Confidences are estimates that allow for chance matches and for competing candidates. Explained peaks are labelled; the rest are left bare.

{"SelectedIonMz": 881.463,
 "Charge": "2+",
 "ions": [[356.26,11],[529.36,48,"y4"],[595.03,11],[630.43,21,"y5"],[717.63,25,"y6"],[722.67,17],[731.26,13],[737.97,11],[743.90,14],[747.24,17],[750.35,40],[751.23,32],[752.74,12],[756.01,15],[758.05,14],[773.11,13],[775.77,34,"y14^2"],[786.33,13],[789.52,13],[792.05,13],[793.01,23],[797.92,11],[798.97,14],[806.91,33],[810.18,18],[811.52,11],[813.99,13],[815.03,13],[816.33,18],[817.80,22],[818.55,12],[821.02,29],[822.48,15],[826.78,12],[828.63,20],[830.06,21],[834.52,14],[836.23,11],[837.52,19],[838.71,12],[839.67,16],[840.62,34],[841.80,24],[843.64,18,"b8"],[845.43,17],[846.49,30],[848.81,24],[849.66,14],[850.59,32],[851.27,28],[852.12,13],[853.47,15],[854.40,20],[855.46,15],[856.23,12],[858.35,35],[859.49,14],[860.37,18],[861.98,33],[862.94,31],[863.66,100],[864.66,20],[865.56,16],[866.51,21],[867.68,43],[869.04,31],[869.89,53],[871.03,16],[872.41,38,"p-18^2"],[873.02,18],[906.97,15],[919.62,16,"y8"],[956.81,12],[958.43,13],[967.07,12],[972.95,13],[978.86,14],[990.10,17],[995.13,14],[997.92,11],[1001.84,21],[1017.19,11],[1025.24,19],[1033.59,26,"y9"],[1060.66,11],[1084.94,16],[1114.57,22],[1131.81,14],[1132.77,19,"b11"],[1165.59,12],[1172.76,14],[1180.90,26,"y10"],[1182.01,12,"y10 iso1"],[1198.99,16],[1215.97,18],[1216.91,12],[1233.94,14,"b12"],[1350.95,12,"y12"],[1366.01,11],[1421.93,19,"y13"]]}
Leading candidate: VIQAGLFNTTSTPQER
Assignment confidence: secure
Formula: C76H124N22O26; Calculated mass: 1760.9057 Da; Share of listed intensity explained: 17%; Bond coverage: 9 of 15; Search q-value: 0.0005; Neutral mass: 1760.911 Da

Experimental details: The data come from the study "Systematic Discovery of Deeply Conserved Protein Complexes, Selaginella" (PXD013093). The sample comes from Selaginella moellendorffii. Digestion: trypsin. Acquisition instrument: Orbitrap Fusion Lumos. Fragment masses are of low resolution, good to about 0.5 m/z.